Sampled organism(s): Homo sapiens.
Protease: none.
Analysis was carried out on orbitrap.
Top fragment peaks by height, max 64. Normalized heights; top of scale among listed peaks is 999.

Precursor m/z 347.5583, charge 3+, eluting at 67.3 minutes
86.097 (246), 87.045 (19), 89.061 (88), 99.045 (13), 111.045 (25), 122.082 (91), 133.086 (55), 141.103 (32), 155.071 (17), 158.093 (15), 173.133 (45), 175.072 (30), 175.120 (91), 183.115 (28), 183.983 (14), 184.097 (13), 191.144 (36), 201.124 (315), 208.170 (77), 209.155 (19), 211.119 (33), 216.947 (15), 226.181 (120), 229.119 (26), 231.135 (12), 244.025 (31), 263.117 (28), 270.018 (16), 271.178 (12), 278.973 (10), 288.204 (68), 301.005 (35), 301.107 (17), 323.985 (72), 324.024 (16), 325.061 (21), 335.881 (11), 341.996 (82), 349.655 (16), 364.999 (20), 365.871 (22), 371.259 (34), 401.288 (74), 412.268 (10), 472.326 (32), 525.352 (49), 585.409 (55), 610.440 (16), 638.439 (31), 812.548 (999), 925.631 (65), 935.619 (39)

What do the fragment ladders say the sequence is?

Precursor (3+) at m/z 347.5583: neutral mass 1039.653 Da.

y-ion ladder, read starting at the C-terminus, from H2O plus a proton (19.018):
y1 175.120: +156.102 = R
y2 288.204: +113.084 = L/I
y3 401.288: +113.084 = L/I
y4 472.326: +71.038 = A
y5 585.409: +113.083 = L/I
y7 812.548: +227.139 = a gap that may be A + R, or L/I + N, or Q + V (this step gives no order)
y8 925.631: +113.083 = L/I
The last y ion falls 115.03 short of MH+, which corresponds to D

Reading, N- to C-terminus: DL[227.139 Da]LALLR (unresolved stretches are given as masses). L is written for L/I.

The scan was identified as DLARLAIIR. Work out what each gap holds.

227.139: AR, 227.138 by calculation
Its calculated mass is 1039.650 Da, and the precursor gives 1039.653.

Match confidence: 99%
Assignments: 175.12 [y1]; 288.20 [y2]; 401.29 [y3]; 472.33 [y4]; 585.41 [y5]; 371.26 [y6++]; 812.55 [y7]; 925.63 [y8]; 229.12 [b2]; 158.09 [y1-NH3]; 271.18 [y2-NH3]; 201.12 [a2]; 412.27 [internal-ARLA]; 86.10 [imm L/I]